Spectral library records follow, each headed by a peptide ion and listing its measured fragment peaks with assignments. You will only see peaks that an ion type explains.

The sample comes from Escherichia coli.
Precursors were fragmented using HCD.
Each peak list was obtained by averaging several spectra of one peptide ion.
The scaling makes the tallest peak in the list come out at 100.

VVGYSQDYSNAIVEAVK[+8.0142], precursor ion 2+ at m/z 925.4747
101.07 17 imm. Q
136.08 100 imm. Y
137.12 19 y1-H2O
155.13 21 y1
171.15 70 a2
185.13 9 int. AI
186.09 7 int. NA
193.10 32 int. GY-CO
198.09 6 int. SQ-H2O
199.14 42 b2
201.09 8 int. EA
201.12 6 int. VE-CO
202.08 6 int. SN
213.16 6 int. IV
216.10 16 int. SQ
221.09 14 int. GY
229.12 11 int. VE
244.09 8 int. QD
251.10 10 int. YS
254.19 11 y2
256.16 35 b3
273.12 13 int. SNA
290.11 6 int. GYS-H2O
299.17 7 int. NAI
308.12 8 int. GYS
325.23 16 y3
331.12 17 int. SQD
386.20 6 int. SNAI
436.26 7 y4-H2O
454.27 20 y4
553.34 24 y5
666.43 9 y6
737.46 7 y7
851.51 6 y8
938.54 12 y9
1101.60 7 y10
1216.63 7 y11
Chance of being right: 0.99